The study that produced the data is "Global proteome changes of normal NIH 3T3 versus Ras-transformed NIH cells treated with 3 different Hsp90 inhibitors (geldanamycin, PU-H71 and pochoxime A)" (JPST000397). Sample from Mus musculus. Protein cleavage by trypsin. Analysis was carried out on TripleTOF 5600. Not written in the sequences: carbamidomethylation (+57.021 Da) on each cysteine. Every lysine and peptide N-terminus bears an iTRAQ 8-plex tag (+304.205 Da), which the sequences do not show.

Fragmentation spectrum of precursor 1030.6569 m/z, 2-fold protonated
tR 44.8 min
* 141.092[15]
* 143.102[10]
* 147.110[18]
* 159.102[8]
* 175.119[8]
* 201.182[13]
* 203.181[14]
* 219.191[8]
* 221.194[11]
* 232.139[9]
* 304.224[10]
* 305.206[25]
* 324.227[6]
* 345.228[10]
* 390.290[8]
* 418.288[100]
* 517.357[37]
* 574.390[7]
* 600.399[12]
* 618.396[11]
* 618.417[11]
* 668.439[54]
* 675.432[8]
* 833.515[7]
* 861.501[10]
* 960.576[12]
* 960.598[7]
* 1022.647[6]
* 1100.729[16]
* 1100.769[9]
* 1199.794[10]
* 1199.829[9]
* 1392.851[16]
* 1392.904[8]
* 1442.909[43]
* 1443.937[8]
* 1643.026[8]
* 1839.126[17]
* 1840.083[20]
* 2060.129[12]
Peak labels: y1+ (175.119); y2+ (232.139); y3+ (345.228); y6+ (668.439); y7+ (1100.729); y8+ (1199.829); y10+ (1442.909); y12+ (1643.026); b2+ (517.357); b3+ (618.417); b4+ (675.432); b5+ (861.501); b6+ (960.576); b7+ (1392.904); b3-H2O+ (600.399); a5+ (833.515); PII internal (324.227)
Peptide candidates:
1. LVTGWVKPIIIGR - firm
Chemical formula: C84[13C]14H166N24[15N]2O21
Calculated mass: 2059.3131 Da
Bonds covered: 10 of 12
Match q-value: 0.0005
Protein: Isocitrate dehydrogenase [NADP] cytoplasmic (Idh1, O88844)
Position in protein: 120-132
Precursor neutral mass: 2059.299 Da
Residues whose order the peaks leave open: P8-I10